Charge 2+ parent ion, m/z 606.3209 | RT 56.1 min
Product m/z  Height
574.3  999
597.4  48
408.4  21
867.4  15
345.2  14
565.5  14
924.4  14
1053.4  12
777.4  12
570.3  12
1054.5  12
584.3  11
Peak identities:
  345.2 b1 +[TMT6plex]-D
  777.4 b5
  924.4 b6 +M[Oxidation]
  597.4 precursor-H2O++
Candidate sequences:
1. [TMT6plex]-DTMSLM[Oxidation]IR [probable]
2. [TMT6plex]-DTM[Oxidation]SLMIR [unlikely]
The fragments leave the site open.
PTMs: a TMT 6/10/11-plex tag on the N-terminus and oxidation on M6
Monoisotopic mass: 1210.6253 Da
Precursor error: +1.6 ppm
Backbone bonds with an ion: 3 of 7
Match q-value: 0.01
Source protein: General transcription factor 3C polypeptide 5 (GTF3C5, Q9Y5Q8)
Residues: 449-456
Precursor neutral mass: 1210.627 Da
Order not shown by the fragments: T2-L5, I7-R8

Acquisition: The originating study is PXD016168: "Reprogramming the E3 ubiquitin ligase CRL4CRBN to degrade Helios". The origin of the sample is Homo sapiens. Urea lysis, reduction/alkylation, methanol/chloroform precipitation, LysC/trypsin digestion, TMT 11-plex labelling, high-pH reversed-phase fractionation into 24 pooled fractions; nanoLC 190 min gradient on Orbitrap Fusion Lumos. Proteins were proteolysed with trypsin. The fragmentation method was CID, and the measurements were made on Orbitrap Fusion Lumos. Fragment m/z values are accurate only to about 0.5.